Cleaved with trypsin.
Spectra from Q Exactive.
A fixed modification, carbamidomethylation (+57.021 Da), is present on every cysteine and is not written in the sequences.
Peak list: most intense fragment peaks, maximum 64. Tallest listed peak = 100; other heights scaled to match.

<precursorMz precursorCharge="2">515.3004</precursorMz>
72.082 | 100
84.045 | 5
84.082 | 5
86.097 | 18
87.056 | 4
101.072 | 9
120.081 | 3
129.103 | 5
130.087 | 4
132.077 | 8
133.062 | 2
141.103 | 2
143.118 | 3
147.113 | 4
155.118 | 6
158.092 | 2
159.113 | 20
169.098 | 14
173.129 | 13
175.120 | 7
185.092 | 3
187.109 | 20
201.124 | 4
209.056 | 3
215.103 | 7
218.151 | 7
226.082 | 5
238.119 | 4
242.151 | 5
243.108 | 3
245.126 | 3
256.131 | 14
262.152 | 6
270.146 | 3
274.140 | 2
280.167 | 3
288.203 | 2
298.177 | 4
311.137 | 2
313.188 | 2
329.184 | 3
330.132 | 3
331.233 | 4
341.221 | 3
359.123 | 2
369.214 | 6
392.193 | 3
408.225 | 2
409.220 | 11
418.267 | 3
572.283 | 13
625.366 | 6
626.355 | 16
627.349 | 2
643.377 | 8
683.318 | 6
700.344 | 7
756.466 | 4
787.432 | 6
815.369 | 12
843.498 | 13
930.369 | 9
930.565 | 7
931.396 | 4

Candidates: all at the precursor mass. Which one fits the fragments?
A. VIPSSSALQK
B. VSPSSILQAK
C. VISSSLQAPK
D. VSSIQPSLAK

VSSIQPSLAK, choice D.

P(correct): 99%
Annotated peaks:
* 72.08 = imm(V)
* 84.05 = imm(Q-NH3)
* 84.08 = imm(K-NH3)
* 86.10 = imm(L/I)
* 101.07 = imm(Q)
* 129.10 = y1-H2O
* 130.09 = y1-NH3
* 147.11 = y1
* 159.11 = a2
* 169.10 = b2-H2O
* 185.09 = internal-PS
* 187.11 = b2
* 201.12 = y2-NH3
* 218.15 = y2
* 242.15 = internal-IQ
* 256.13 = b3-H2O
* 274.14 = b3
* 280.17 = internal-PSL-H2O
* 298.18 = internal-PSL
* 313.19 = y6-H2O^2+
* 329.18 = internal-SIQ
* 331.23 = y3
* 369.21 = b4-H2O
* 418.27 = y4
* 625.37 = y6-H2O
* 626.36 = y6-NH3
* 643.38 = y6
* 756.47 = y7
* 843.50 = y8